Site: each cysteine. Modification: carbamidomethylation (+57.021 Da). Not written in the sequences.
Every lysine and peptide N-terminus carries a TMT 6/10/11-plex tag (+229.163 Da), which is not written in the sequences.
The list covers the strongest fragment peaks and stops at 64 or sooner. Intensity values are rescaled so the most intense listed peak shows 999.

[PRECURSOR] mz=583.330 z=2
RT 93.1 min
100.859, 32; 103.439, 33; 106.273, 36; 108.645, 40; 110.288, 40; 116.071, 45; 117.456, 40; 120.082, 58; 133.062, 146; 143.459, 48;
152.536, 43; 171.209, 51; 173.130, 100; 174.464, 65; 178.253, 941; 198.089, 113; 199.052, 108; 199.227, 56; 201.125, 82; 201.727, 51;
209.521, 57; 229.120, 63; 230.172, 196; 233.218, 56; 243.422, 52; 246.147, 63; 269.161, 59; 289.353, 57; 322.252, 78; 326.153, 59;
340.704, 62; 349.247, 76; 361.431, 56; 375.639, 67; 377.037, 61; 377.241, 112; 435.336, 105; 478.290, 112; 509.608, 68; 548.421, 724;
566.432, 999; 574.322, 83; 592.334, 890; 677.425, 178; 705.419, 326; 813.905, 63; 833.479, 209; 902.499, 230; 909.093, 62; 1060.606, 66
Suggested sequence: FTNLQSLN, almost certain, 99%
Observed mass: 1164.645 Da; Termini: one end was not made by the enzyme; Order taken from the database: none
Fragment ions: 592.33 b3, 705.42 b4, 902.50 b6-H2O, 833.48 b5, 230.17 cleaved tag, 677.43 a4, 133.06 y1, 478.29 b2, 377.24 b1, 574.32 y5, 349.25 a1, 246.15 y2, 229.12 y2-NH3, 120.08 Imm-F

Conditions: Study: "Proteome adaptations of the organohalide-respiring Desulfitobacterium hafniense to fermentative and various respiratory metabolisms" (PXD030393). This sample is of Desulfitobacterium hafniense DCB-2 origin. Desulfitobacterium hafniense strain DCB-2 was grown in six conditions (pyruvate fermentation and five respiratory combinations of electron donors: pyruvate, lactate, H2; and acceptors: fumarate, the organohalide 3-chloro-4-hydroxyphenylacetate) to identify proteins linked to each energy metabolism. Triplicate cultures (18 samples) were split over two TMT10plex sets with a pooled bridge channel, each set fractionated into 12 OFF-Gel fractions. Sample conditions: strain: DCB-2; material: cells; extract: OFF-Gel peptide fraction; fraction: 03. Digestion protease: trypsin. The measurements used Orbitrap Fusion Lumos as the mass spectrometer and HCD for fragmentation.